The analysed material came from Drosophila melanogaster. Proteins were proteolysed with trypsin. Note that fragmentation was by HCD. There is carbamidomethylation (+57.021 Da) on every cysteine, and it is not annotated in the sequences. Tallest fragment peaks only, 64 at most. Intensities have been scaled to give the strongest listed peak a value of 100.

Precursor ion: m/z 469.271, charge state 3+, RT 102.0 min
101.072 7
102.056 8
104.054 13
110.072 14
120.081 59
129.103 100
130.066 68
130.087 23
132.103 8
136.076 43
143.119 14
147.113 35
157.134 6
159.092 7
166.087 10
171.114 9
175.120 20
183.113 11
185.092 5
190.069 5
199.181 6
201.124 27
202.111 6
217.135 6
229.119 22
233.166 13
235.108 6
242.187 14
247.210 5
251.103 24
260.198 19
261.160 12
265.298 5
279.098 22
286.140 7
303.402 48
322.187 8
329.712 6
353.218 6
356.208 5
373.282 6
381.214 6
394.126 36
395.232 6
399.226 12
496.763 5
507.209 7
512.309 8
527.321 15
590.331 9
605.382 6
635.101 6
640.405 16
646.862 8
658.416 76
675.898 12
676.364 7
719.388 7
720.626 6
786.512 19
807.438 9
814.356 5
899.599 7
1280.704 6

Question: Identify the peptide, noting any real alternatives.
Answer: IDYDIKPTSLLK
Est. probability: 0.99
Competing matches: n/a

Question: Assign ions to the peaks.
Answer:
- y1-H2O, 129.10
- y1-NH3, 130.09
- imm. Y, 136.08
- y1, 147.11
- a2, 201.12
- b2, 229.12
- y2-H2O, 242.19
- y2, 260.20
- internal PTS, 286.14
- y6²⁺, 329.71
- y3, 373.28
- internal DYD, 394.13
- internal PTSL, 399.23
- b4, 507.21
- internal PTSLL, 512.31
- y6-H2O, 640.41
- y11²⁺, 646.86
- y6, 658.42
- y7, 786.51
- y8, 899.60